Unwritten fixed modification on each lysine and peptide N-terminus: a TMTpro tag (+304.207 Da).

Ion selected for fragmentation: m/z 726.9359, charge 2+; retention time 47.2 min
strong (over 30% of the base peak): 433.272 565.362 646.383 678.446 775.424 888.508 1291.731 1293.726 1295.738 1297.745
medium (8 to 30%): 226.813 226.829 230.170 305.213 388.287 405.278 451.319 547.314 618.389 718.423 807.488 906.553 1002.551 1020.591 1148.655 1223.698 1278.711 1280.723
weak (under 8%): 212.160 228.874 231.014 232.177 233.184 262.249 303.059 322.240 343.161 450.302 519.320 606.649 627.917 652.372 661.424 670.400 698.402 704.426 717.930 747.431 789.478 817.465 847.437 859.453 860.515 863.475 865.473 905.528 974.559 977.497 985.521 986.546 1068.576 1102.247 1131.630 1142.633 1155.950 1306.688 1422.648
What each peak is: y1 = 451.319, y2 = 565.362, y3 = 678.446, y4 = 807.488, y5 = 906.553, y6 = 1020.591, b1 = 433.272, b2 = 547.314, b3 = 646.383, b4 = 775.424, b5 = 888.508, b6 = 1002.551, y3-NH3 = 661.424, y4-H2O = 789.478, b6-NH3 = 985.521, a1 = 405.278, a2 = 519.320, a3 = 618.389, a4 = 747.431, a5 = 860.515, a6 = 974.559, parent-H2O²⁺ = 717.930, parent-NH3²⁺ = 718.423, int(NVE) = 343.161, cleaved tag = 305.213
Potential peptides:
  QNVELNK, probability 99%
PTMs: only the fixed ones
Calculated monoisotopic mass: 1451.8593 Da
Error: -1.4 ppm
Explained intensity: 52%
Order taken from the database: none

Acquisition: The protease used was trypsin. Instrument = Orbitrap Fusion Lumos.